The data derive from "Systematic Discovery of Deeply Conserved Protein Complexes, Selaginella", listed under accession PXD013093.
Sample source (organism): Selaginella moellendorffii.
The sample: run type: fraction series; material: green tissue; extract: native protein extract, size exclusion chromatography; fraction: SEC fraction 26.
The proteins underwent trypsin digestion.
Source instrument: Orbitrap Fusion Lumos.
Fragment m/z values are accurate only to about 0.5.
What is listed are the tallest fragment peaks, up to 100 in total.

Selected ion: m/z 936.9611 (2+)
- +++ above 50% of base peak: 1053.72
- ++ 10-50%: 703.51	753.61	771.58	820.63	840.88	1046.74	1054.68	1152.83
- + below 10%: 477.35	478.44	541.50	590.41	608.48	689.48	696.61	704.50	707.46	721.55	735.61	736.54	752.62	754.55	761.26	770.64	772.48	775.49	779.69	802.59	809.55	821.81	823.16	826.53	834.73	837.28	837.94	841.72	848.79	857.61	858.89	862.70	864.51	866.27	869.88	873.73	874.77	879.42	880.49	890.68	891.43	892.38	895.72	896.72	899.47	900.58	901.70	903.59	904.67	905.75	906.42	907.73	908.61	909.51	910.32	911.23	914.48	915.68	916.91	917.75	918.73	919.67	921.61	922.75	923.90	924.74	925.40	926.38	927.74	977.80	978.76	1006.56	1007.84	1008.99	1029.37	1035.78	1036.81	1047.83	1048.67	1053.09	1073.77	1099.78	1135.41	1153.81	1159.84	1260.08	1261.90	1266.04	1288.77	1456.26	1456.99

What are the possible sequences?
SLDYELVPVNMAAGEHK
ID confidence: secure, 99%

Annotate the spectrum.
  541.50 y5
  590.41 b5-H2O
  608.48 b5
  703.51 b6-H2O
  704.50 b6-H2O 13C
  721.55 b6
  802.59 b7-H2O
  820.63 b7
  821.81 b7 13C
  857.61 y8
  1035.78 y10-H2O
  1036.81 y10-H2O 13C
  1053.72 y10
  1054.68 y10 13C
  1152.83 y11
  1153.81 y11 13C
  1261.90 b11
  1266.04 y12

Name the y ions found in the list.
y5, y8, y10, y11 and y12.

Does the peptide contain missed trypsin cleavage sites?
No missed cleavages.